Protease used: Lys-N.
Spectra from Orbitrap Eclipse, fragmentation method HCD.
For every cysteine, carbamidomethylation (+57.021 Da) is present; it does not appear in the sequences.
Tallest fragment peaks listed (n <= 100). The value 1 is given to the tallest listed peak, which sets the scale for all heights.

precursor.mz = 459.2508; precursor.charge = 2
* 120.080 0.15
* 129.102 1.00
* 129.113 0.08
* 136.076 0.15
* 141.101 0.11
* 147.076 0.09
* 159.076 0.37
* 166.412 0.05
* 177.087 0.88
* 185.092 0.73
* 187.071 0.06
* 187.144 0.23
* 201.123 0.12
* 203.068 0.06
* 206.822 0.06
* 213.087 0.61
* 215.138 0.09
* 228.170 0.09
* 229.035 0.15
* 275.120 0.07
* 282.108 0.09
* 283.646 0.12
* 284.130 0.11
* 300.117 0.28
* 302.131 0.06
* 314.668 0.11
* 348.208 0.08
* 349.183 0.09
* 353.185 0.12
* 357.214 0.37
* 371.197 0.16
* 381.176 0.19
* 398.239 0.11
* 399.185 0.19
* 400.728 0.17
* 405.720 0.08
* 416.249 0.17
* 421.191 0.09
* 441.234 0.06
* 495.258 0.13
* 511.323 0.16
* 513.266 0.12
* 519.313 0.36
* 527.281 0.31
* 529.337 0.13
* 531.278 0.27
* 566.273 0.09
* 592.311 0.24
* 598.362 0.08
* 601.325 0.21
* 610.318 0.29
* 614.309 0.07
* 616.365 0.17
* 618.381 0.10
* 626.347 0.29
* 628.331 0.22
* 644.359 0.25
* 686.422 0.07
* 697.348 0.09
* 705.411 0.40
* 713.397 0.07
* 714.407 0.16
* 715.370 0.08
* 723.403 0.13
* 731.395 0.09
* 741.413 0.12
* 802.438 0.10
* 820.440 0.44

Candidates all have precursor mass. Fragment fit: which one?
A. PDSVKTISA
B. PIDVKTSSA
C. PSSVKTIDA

Chosen: A (PDSVKTISA). Matched b and y fragment ions: 12 for A, 3 for B and 4 for C.

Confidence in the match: almost certain, 99%
Peaks accounted for:
mz,ion
177.087,y2
519.313,y5
618.381,y6
705.411,y7
820.440,y8
213.087,b2
300.117,b3
399.185,b4
527.281,b5
628.331,b6
314.668,b6^2
741.413,b7
159.076,y2-H2O
282.108,b3-H2O
381.176,b4-H2O
610.318,b6-H2O
723.403,b7-H2O
405.720,b8-H2O^2
185.092,a2
187.144,internal TI-CO
201.123,internal IS
203.068,internal DS
215.138,internal TI
228.170,internal VK
416.249,internal SVKT